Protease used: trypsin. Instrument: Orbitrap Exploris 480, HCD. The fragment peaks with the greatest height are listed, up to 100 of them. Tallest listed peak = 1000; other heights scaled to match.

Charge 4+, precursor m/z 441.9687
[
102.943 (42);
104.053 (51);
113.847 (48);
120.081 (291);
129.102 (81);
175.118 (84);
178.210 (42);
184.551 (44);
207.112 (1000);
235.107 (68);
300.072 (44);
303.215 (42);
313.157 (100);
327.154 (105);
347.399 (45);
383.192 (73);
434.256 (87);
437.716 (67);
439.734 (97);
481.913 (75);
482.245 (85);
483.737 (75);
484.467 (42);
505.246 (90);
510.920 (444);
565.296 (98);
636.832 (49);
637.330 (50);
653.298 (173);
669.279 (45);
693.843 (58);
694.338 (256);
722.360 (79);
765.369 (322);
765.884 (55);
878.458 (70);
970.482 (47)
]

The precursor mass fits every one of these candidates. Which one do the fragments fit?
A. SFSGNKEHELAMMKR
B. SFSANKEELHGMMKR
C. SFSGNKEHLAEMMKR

Answer: C

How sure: 99%
Assigned peaks: [(175.118, "y1"), (303.215, "y2"), (434.256, "y3"), (565.296, "y4"), (694.338, "y5"), (765.369, "y6"), (383.192, "y6++"), (878.458, "y7"), (439.734, "y7++"), (636.832, "y10++"), (693.843, "y11++"), (722.360, "y12++"), (481.913, "y12+++"), (765.884, "y13++"), (510.920, "y13+++"), (235.107, "b2"), (207.112, "a2"), (437.716, "precursor-NH3++++"), (104.053, "imm M"), (120.081, "imm F"), (482.245, "y12+++ M+1"), (637.330, "y10++ M+1")]